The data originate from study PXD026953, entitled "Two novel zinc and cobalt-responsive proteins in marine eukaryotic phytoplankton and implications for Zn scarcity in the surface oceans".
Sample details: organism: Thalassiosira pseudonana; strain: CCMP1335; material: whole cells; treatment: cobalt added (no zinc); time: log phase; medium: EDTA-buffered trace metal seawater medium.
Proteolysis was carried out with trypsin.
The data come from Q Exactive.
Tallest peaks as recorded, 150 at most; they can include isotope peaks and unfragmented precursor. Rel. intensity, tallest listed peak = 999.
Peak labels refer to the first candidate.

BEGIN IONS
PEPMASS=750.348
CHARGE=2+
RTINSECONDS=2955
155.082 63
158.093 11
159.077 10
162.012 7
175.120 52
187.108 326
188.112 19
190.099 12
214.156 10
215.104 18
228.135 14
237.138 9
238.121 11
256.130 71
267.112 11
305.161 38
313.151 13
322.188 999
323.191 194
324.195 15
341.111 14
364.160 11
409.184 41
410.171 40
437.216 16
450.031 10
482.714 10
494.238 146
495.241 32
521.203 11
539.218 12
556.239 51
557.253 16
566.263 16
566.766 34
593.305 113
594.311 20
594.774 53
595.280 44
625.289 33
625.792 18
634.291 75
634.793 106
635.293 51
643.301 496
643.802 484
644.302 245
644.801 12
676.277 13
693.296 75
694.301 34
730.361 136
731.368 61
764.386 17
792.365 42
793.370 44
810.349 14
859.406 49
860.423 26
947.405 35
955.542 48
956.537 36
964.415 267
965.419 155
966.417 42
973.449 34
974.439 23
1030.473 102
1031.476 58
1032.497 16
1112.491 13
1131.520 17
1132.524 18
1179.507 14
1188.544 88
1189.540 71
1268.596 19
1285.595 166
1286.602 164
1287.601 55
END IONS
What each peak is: 175.12 = y1, 322.19 = y2, 437.22 = y3, 494.24 = y4, 593.31 = y5, 730.36 = y6, 859.41 = y7, 973.45 = y8, 1030.47 = y9, 1131.52 = y10, 566.26 = y10++, 1188.54 = y11, 594.77 = y11++, 1285.60 = y12, 643.30 = y12++, 215.10 = b2, 158.09 = y1-NH3, 305.16 = y2-NH3, 557.25 = y10-H2O++, 634.29 = y12-H2O++, 634.79 = y12-NH3++, 187.11 = a2, 155.08 = internal-PG, 159.08 = internal-GT, 238.12 = internal-PGT-H2O, 256.13 = internal-PGT, 267.11 = internal-EH, 313.15 = internal-PGTG, 409.18 = internal-HVGD, 556.24 = internal-PGTGNE, 188.11 = a2 iso1, 323.19 = y2 iso1, 324.20 = y2 iso2, 495.24 = y4 iso1, 594.31 = y5 iso1, 595.28 = y11++ iso1, 635.29 = y12-NH3++ iso1, 643.80 = y12++ iso1, 644.30 = y12++ iso2, 644.80 = y12++ iso3, 731.37 = y6 iso1, 1031.48 = y9 iso1, 1132.52 = y10 iso1, 1189.54 = y11 iso1, 1286.60 = y12 iso1, 1287.60 = y12 iso2
Sequence: DVPGTGNEHVGDFR - secure, 99%
Modified residues: none; Calculated monoisotopic mass: 1498.6801 Da; Share of listed intensity explained: 81%; Bond coverage: 12 of 13; Measured neutral mass: 1498.681 Da; Residues whose order the peaks leave open: D1-V2